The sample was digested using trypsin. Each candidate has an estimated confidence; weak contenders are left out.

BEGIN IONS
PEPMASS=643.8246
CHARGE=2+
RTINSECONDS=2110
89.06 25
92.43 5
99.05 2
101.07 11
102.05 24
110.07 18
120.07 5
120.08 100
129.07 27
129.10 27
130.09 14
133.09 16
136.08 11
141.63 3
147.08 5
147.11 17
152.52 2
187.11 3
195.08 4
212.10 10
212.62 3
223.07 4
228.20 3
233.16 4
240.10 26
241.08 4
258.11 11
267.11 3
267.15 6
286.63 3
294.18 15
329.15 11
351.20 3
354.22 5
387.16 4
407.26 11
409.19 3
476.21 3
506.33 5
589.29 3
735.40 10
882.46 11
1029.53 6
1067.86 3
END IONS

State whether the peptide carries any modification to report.
None to report.

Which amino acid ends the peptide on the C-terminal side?
It is lysine (K).

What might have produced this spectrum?
EQFFNDVLFK
Certainty: firm, 99%
Other candidates: none in contention

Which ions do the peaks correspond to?
imm(Q) at 101.07 | a1 at 102.05 | imm(F) at 120.08 | y1-H2O at 129.10 | y1-NH3 at 130.09 | y1 at 147.11 | b2-H2O at 240.10 | b2-NH3 at 241.08 | b2 at 258.11 | y2 at 294.18 | internal NDV at 329.15 | b3-H2O at 387.16 | y3 at 407.26 | internal FFN at 409.19 | internal FNDV at 476.21 | y4 at 506.33 | y6 at 735.40 | y7 at 882.46

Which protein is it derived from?
ATP-binding protein (DB721_08495, A0A7Z6SR14, Helicobacter pylori), residues 67 to 76 (other genes whose proteins hold it: 36).

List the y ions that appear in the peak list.
y1, y2, y3, y4, y6 and y7.

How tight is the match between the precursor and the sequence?
+0.3 ppm, based on a calculated m/z of 643.8244.

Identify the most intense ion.
m/z 120.08: imm(F), the immonium ion of phenylalanine.